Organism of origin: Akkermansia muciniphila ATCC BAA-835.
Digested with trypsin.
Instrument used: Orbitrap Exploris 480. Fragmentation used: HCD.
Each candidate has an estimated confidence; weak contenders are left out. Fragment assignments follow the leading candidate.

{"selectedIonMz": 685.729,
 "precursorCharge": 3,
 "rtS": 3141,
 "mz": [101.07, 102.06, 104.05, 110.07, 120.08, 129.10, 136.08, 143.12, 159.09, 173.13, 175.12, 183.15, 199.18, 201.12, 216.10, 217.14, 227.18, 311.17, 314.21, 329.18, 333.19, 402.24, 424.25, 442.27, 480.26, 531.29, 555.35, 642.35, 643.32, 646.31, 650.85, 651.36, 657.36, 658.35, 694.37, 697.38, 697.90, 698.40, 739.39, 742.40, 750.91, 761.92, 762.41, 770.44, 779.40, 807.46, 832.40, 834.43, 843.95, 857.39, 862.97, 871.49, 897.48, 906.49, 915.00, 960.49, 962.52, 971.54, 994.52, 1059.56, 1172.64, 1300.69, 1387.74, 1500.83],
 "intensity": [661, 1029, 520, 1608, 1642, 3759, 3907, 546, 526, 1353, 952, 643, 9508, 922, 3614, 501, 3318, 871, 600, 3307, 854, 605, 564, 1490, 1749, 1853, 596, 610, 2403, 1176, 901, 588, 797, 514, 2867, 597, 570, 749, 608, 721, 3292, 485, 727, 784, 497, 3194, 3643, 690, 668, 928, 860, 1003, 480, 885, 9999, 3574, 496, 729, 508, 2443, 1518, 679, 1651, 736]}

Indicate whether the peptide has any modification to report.
Negative.

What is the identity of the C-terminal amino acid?
Arginine, i.e. R.

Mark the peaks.
Q immonium at 101.07 | E immonium at 102.06 | W immonium at 159.09 | int IS-CO at 173.13 | y(1) at 175.12 | a(2) at 199.18 | int IS at 201.12 | int SQ at 216.10 | b(2) at 227.18 | int ISQ-H2O at 311.17 | b(3) at 314.21 | int ISQ at 329.18 | y(3) at 402.24 | b(4)-H2O at 424.25 | b(4) at 442.27 | y(4) at 531.29 | b(5) at 555.35 | y(5) at 646.31 | y(10)²⁺ at 650.85 | y(11)²⁺ at 694.37 | y(12)-NH3²⁺ at 742.40 | y(12)²⁺ at 750.91 | y(13)²⁺ at 807.46 | y(6) at 832.40 | y(14)-NH3²⁺ at 862.97 | y(14)²⁺ at 871.49 | y(15)-NH3²⁺ at 906.49 | y(15)²⁺ at 915.00 | y(7) at 960.49 | y(16)²⁺ at 971.54 | y(8) at 1059.56 | y(9) at 1172.64 | y(10) at 1300.69 | y(11) at 1387.74 | y(12) at 1500.83

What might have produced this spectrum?
LISQLLSQLVKWDELNR
How sure: almost certain

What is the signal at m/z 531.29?
The peak at m/z 531.29 is assigned to y(4), which represents the last 4 residues (ELNR), charge 1+.

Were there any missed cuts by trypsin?
1 in total, after K11.

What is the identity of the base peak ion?
Identity of m/z 915.00: y(15)²⁺ - the last 15 residues (SQLLSQLVKWDELNR), charge 2+.